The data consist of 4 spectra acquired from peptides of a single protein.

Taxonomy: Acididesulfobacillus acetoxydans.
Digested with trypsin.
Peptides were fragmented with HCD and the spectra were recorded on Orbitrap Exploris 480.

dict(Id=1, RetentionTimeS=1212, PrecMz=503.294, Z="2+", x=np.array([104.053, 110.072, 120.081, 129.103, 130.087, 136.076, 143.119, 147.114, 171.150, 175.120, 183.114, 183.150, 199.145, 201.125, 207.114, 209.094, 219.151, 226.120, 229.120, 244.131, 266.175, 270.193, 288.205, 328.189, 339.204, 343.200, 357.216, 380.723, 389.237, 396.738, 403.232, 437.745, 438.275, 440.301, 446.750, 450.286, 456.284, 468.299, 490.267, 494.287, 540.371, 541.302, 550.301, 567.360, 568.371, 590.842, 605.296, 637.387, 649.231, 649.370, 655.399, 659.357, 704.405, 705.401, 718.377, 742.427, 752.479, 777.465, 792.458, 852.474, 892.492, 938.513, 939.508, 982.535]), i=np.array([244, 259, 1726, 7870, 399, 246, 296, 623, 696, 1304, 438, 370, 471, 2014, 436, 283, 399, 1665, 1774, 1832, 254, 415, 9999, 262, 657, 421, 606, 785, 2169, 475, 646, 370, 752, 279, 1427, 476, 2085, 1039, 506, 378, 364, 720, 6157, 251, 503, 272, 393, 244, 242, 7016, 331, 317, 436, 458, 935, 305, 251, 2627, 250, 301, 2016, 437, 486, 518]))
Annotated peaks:
- 175.12: y1
- 288.21: y2
- 403.23: y3
- 550.30: y4
- 649.37: y5
- 777.47: y6
- 389.24: y6²⁺
- 892.49: y7
- 446.75: y7²⁺
- 229.12: b2
- 357.22: b3
- 456.28: b4
- 718.38: b6
- 270.19: y2-H2O
- 380.72: y6-NH3²⁺
- 437.75: y7-H2O²⁺
- 339.20: b3-H2O
- 438.28: b4-H2O
- 201.13: a2
- 494.29: prec-H2O²⁺
- 244.13: internal DK
- 343.20: internal DKV
- 490.27: internal DKVF
- 120.08: immonium F
ID: LDKVFDLR (firm, 99%)

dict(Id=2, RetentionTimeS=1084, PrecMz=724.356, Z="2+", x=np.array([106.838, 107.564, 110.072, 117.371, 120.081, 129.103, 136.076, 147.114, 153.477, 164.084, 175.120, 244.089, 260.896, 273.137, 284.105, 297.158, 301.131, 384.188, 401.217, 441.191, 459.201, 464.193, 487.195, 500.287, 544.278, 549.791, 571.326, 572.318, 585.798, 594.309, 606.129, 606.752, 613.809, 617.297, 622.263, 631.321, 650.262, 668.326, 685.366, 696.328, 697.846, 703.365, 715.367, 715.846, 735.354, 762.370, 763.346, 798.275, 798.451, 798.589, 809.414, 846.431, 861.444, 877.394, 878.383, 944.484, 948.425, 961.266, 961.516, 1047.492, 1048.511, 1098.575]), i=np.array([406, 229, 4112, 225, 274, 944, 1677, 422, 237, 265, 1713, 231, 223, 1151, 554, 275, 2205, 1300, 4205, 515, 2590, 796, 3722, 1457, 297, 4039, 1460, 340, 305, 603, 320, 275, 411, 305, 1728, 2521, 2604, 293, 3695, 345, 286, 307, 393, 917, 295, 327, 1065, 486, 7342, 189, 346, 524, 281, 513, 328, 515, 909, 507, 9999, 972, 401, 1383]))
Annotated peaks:
- 175.12: y1
- 401.22: y3
- 500.29: y4
- 571.33: y5
- 685.37: y6
- 798.45: y7
- 961.52: y8
- 1098.58: y9
- 549.79: y9²⁺
- 631.32: y10²⁺
- 487.20: b4
- 650.26: b5
- 763.35: b6
- 877.39: b7
- 948.43: b8
- 1047.49: b9
- 384.19: y3-NH3
- 944.48: y8-NH3
- 459.20: a4
- 622.26: a5
- 735.35: a6
- 715.85: prec-NH3²⁺
- 273.14: internal YH-CO
- 301.13: internal YH
- 464.19: internal YHY
- 110.07: immonium H
- 136.08: immonium Y
ID: ADYHYLNAVPER (firm, 99%)

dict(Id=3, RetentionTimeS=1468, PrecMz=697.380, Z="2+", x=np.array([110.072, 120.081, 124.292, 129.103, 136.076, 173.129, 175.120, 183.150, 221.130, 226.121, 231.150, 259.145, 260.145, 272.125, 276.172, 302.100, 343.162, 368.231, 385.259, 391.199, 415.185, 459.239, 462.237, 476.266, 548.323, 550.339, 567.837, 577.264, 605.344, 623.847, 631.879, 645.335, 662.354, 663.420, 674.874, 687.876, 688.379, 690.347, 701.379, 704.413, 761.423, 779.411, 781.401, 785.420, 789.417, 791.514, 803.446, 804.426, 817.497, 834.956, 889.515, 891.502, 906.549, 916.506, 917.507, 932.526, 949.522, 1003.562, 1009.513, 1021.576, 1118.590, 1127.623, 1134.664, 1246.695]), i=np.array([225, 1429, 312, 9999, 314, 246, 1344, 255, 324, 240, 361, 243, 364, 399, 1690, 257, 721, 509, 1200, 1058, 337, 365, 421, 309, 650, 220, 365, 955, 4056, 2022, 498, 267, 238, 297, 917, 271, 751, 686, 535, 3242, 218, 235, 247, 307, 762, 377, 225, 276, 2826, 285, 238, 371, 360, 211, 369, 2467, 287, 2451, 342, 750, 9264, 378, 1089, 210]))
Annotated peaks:
- 175.12: y1
- 385.26: y3
- 548.32: y4
- 605.34: y5
- 704.41: y6
- 817.50: y7
- 932.53: y8
- 1003.56: y9
- 1118.59: y10
- 1246.70: y11
- 623.85: y11²⁺
- 276.17: b2
- 391.20: b3
- 462.24: b4
- 577.26: b5
- 690.35: b6
- 789.42: b7
- 1009.51: b9
- 368.23: y3-NH3
- 259.15: b2-NH3
- 662.35: a6
- 761.42: a7
- 688.38: prec-H2O²⁺
- 302.10: internal DAD
- 415.19: internal DADL
- 120.08: immonium F
- 136.08: immonium Y
ID: FKDADLVGYPLR (firm, 99%)

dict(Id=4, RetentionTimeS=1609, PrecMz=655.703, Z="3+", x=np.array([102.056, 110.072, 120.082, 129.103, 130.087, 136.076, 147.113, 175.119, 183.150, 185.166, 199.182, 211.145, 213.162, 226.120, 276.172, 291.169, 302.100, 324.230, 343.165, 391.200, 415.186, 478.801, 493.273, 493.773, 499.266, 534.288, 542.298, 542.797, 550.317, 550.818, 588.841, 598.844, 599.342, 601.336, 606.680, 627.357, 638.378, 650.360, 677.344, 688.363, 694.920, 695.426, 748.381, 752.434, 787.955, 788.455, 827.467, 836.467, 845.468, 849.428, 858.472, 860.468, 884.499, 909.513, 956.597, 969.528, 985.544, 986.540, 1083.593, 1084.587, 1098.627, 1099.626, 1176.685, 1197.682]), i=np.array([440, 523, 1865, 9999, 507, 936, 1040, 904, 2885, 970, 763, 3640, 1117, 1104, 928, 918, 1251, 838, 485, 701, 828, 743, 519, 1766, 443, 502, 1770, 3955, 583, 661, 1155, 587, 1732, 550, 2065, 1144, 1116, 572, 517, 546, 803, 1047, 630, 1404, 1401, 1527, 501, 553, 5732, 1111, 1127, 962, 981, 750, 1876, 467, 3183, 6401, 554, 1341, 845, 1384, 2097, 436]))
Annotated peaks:
- 147.11: y1
- 291.17: y3
- 956.60: y9
- 478.80: y9²⁺
- 1176.69: y11
- 588.84: y11²⁺
- 638.38: y12²⁺
- 694.92: y13²⁺
- 752.43: y14²⁺
- 787.96: y15²⁺
- 845.47: y16²⁺
- 909.51: y17²⁺
- 606.68: y17³⁺
- 276.17: b2
- 391.20: b3
- 129.10: y1-H2O
- 130.09: y1-NH3
- 836.47: y16-H2O²⁺
- 302.10: internal DAD
- 415.19: internal DADL
- 120.08: immonium F
- 136.08: immonium Y
- 695.43: y13²⁺ iso1
- 788.46: y15²⁺ iso1
ID: FKDADLVGYPLRVTVGSK (firm, 99%)
Another precursor seems to contribute: VLITGSLGPNALR/2 at m/z 655.90, with y1 175.12, b2 213.16, y6 627.36, y9 884.50, y10 985.54, y11 1098.63

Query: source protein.
Proline--tRNA ligase (proS, A0A8S0WQD2).

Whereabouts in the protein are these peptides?
ADYHYLNAVPER (365-376), LDKVFDLR (380-387), FKDADLVGYPLR (518-529), FKDADLVGYPLRVTVGSK (518-535).

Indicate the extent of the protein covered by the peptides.
They cover 7% of the protein, 38 of its 574 residues.